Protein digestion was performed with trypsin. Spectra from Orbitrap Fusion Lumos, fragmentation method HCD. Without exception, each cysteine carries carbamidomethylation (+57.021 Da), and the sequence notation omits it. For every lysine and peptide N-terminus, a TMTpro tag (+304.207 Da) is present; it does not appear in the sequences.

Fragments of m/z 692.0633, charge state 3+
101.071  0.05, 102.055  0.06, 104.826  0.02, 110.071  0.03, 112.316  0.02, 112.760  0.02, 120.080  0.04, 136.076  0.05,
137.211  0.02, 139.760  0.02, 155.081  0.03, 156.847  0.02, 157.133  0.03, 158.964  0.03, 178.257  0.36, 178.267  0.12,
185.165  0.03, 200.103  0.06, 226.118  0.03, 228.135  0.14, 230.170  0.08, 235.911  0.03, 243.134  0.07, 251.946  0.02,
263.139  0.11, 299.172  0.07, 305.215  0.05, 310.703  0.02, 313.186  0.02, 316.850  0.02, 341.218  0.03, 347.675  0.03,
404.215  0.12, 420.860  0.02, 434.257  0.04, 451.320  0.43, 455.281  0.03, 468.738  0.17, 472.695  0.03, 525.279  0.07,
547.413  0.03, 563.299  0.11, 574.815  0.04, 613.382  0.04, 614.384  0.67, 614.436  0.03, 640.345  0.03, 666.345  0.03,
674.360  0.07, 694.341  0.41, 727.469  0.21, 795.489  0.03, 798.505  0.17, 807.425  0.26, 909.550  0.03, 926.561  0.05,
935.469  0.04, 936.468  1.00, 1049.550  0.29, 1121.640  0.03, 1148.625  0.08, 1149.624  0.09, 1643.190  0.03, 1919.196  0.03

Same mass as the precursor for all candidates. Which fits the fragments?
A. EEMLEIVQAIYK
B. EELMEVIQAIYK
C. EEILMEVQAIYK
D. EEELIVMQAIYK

Candidate A. The b and y ion matches total 12 for A, 10 for B, 9 for C and 8 for D.

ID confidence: 0.99
Peak assignments: 101.071 [immonium Q], 102.055 [immonium E], 136.076 [immonium Y], 200.103 [int(QA)], 228.135 [int(VQ)], 243.134 [int(LE)], 299.172 [int(VQA)], 305.215 [tag ion], 313.186 [int(QAI)], 341.218 [int(IVQ)], 434.257 [b1], 451.320 [y1], 563.299 [b2], 614.384 [y2], 666.345 [a3], 694.341 [b3], 727.469 [y3], 798.505 [y4], 807.425 [b4], 926.561 [y5], 936.468 [b5], 1049.550 [b6], 1148.625 [b7], 1149.624 [b7 isotope]